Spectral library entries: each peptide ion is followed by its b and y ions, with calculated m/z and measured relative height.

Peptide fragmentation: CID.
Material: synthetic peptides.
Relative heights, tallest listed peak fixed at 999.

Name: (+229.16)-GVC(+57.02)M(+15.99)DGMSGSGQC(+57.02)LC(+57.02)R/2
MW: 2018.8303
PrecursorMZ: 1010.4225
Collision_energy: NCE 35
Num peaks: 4
808.353 416 b(5)
937.398 83 y(8)
1024.430 83 y(9)
1212.492 999 y(11)

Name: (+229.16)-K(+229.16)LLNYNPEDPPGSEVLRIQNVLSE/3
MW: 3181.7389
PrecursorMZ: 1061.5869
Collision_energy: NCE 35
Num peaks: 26
464.323 30 b(4)^2
545.855 30 b(5)^2
587.428 10 b(1)
602.876 180 b(6)^2
700.512 10 b(2)
715.924 30 b(8)^2
773.438 999 b(9)^2
813.596 20 b(3)
819.446 90 y(15)^2
821.964 20 b(10)^2
927.639 20 b(4)
958.532 20 y(8)
990.008 40 y(18)^2
1007.038 30 b(14)^2
1090.703 20 b(5)
1204.745 100 b(6)
1247.707 20 b(18)^2
1311.736 30 b(19)^2
1368.758 10 b(20)^2
1418.292 20 b(21)^2
1430.841 10 b(8)
1443.780 30 y(13)
1474.834 10 b(22)^2
1540.833 30 y(14)
1545.868 110 b(9)
1637.886 250 y(15)

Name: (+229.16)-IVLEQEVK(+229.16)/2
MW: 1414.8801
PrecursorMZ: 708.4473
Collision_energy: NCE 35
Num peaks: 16
343.254 689 b(1)
376.276 749 y(1)
442.323 669 b(2)
475.344 589 y(2)
487.790 10 y(6)^2
537.324 10 y(7)^2
555.407 460 b(3)
604.387 290 y(3)
684.449 699 b(4)
732.445 549 y(4)
812.508 260 b(5)
861.488 549 y(5)
941.551 679 b(6)
974.572 779 y(6)
1040.619 400 b(7)
1073.640 999 y(7)

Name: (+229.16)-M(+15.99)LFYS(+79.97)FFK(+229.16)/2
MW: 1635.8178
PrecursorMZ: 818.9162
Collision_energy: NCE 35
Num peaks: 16
376.276 480 y(1)
377.206 200 b(1)
419.209 60 y(4)^2
490.290 160 b(2)
523.344 170 y(2)
574.275 170 y(6)^2
630.817 649 y(7)^2
637.358 220 b(3)
670.413 749 y(3)
800.421 999 b(4)
837.411 130 y(4)
967.420 20 b(5)
1000.474 130 y(5)
1147.543 70 y(6)
1260.627 140 y(7)
1261.557 170 b(7)

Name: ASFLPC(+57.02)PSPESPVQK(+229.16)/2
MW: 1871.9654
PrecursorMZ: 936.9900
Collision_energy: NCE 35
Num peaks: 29
306.145 20 b(3)
376.276 80 y(1)
419.229 30 b(4)
504.334 20 y(2)
507.295 20 y(7)^2
516.282 10 b(5)
550.811 10 y(8)^2
599.337 180 y(9)^2
603.403 10 y(3)
676.312 90 b(6)
679.353 50 y(10)^2
700.456 90 y(4)
727.879 999 y(11)^2
773.365 20 b(7)
784.421 210 y(12)^2
787.488 130 y(5)
857.955 120 y(13)^2
860.397 100 b(8)
901.471 20 y(14)^2
916.530 30 y(6)
1013.583 220 y(7)
1086.492 30 b(10)
1100.615 30 y(8)
1173.525 30 b(11)
1197.668 500 y(9)
1357.698 50 y(10)
1454.751 330 y(11)
1497.704 40 b(14)
1714.904 50 y(13)